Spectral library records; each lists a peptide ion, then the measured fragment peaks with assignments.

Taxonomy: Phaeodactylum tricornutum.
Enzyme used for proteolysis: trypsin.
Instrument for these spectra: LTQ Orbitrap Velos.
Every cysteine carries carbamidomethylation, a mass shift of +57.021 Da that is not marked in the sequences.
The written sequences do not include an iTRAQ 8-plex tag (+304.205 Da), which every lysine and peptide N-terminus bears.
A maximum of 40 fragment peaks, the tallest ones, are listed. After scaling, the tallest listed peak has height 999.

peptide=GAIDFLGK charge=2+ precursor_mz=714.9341
110.071,228 139.087,187 141.095,100 143.101,136 145.108,135 147.110,126 149.117,191 157.097,132 159.092,111 159.103,91
161.111,135 163.111,103 175.118,93 188.111,68 201.184,801 203.183,296 205.190,575 219.194,417 221.195,170 223.201,273
305.210,205[cleaved tag] 362.230,544[b1] 405.273,325[a2] 433.268,808[b2] 443.195,71 451.315,222[y1] 508.336,393[y2] 518.357,129[a3] 546.352,258[b3] 578.306,128
621.423,123[y3] 661.379,999[b4] 677.371,71 768.487,156[y4] 780.454,152[a5] 808.447,431[b5] 883.519,112[y5] 921.531,173[b6] 996.591,76[y6] 1124.660,375
P(correct): 99%

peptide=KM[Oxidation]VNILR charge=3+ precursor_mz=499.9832
110.071,31 145.109,17 175.119,105[y1] 201.183,44 203.183,19 219.194,46 278.661,17 305.210,20[cleaved tag] 369.257,82[b1++] 410.775,20
418.292,22 419.254,24 433.305,60 442.778,23[b2++] 455.299,19 478.317,116 478.650,999[p-CH4SO+++] 494.974,47 515.331,21[y4] 517.331,55
549.330,38[b4++] 565.369,145 573.873,36 591.878,17 597.368,88[y5-NH3] 605.872,23[b5++] 606.372,34[b5++ isotope] 608.379,45 614.399,22[y5] 635.414,20
636.418,22 640.375,19 643.413,17 644.416,44 645.421,46 676.415,24 677.429,21 697.434,49[y6-CH4SO] 760.408,18 761.419,31[y6]
P(correct): 99%

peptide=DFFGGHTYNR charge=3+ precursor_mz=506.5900
110.071,192[imm(H)] 141.093,55 147.109,55 157.097,82 158.082,59 161.111,90 163.098,75 175.119,98[y1] 219.194,54 305.209,119
345.670,263[y5++] 365.174,56[y6-H2O++] 374.180,148[y6++] 402.691,187[y7++] 420.236,334[b1] 451.314,123 452.224,151[y3] 469.243,185 473.316,55 473.790,436
474.781,209 476.225,107[y8++] 483.242,163[b6++] 500.243,54 500.581,999[p-H2O+++] 501.236,53 511.330,101 519.766,53 533.765,91[b7++] 549.759,212[y9++]
553.272,385[y4] 567.304,414[b2] 607.270,71 670.393,176 690.330,102[y5] 714.377,81[b3] 747.350,59[y6] 771.395,83[b4] 804.374,286[y7] 828.417,270[b5]
P(correct): 90%

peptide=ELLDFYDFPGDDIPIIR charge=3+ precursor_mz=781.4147
136.076,482[imm(Y)] 175.119,144[y1] 187.108,126 201.184,154 219.194,221 221.193,105 227.176,149[internal LL] 305.210,174[cleaved tag] 328.113,127 385.134,220[internal PGDD]
387.186,259 424.734,282 425.235,349 434.252,317[b1] 451.314,312 474.268,353 474.771,553 498.330,449[y4] 498.783,130 522.354,114
530.808,109 531.315,190 547.337,195[b2] 611.423,330[y5] 636.309,120 660.418,228[b3] 726.450,185[y6] 749.395,275 775.448,709[b4] 848.464,721
898.500,445[y8] 922.515,364[b5] 947.531,705 948.536,860 995.552,999[y9] 1060.616,415 1061.621,674 1174.706,219 1200.604,743[b7] 1347.688,150[b8]
P(correct): 99%